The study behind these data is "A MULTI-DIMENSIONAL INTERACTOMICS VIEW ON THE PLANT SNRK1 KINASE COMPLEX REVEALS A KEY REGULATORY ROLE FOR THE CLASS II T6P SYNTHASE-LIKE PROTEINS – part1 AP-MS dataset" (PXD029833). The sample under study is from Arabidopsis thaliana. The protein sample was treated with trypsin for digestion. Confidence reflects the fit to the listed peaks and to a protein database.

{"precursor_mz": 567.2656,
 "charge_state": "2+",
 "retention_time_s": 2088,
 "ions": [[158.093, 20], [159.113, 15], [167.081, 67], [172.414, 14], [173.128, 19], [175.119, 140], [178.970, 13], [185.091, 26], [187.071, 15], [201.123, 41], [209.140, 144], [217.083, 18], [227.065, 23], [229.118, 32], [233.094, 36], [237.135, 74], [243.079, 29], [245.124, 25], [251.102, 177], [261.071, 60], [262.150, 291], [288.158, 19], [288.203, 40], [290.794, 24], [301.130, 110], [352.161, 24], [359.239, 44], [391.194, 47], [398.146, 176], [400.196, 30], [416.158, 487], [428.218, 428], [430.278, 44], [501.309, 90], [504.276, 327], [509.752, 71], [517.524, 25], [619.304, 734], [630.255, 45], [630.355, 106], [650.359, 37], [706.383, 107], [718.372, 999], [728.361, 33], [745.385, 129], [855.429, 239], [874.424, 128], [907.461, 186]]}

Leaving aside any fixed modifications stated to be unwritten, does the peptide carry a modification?
No, none to report.

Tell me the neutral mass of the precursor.
1132.517 Da, i.e. (m/z − 1.00728) × 2.

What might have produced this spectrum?
DYHVDLESR (prob. 99%)

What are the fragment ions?
y_1-17	158.09
y_1	175.12
int DL-28	201.12
int HV-28	209.14
int ES	217.08
int DL	229.12
int HV	237.14
y_2-17	245.12
a_2	251.10
y_2	262.15
int YH	301.13
int HVD	352.16
y_3	391.19
b_3-18	398.15
int YHV	400.20
b_3	416.16
y_7^2+	428.22
y_4	504.28
y_8^2+	509.75
y_5	619.30
b_5	630.26
y_6	718.37
y_7	855.43

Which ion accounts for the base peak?
Ion: y_6. m/z: 718.372. Corresponds to the last 6 residues (VDLESR), charge 1+.